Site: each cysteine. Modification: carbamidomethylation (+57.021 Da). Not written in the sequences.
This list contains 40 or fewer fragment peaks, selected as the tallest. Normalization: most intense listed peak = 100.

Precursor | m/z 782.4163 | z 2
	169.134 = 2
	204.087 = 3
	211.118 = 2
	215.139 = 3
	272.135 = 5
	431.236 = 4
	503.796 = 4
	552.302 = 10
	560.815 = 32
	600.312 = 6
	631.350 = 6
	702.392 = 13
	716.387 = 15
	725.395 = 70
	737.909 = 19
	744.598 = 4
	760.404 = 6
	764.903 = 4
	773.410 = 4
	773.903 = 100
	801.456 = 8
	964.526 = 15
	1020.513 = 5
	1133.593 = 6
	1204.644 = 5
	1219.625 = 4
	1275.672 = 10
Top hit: LTNDRYVASLAARN 99%
PTMs: none
Calculated monoisotopic mass: 1562.8165 Da
Precursor error: +1.0 ppm
Protein: Interleukin-6 receptor subunit beta (Il6st, Q00560)
Taxon: Mus musculus
Residues the ladder does not order: L1-T2, N3-D4
What each peak is: b2 (215.139), y2-NH3 (272.135), y4 (431.236), y10-NH3++ (552.302), y10++ (560.815), b5 (600.312), y6 (631.350), y7 (702.392), b13++ (716.387), precursor-H2O++ (773.410), precursor-NH3++ (773.903), y8 (801.456), y9 (964.526), b9 (1020.513), b10 (1133.593), b11 (1204.644), b12 (1275.672)

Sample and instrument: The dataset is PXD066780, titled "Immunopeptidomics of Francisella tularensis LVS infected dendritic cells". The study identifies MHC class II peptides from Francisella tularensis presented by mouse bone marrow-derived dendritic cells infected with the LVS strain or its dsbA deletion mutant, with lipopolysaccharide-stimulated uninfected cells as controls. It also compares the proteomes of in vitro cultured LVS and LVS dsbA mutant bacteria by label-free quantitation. No enzymatic digestion preceded the measurement of these peptides. The peptides were measured on Q Exactive.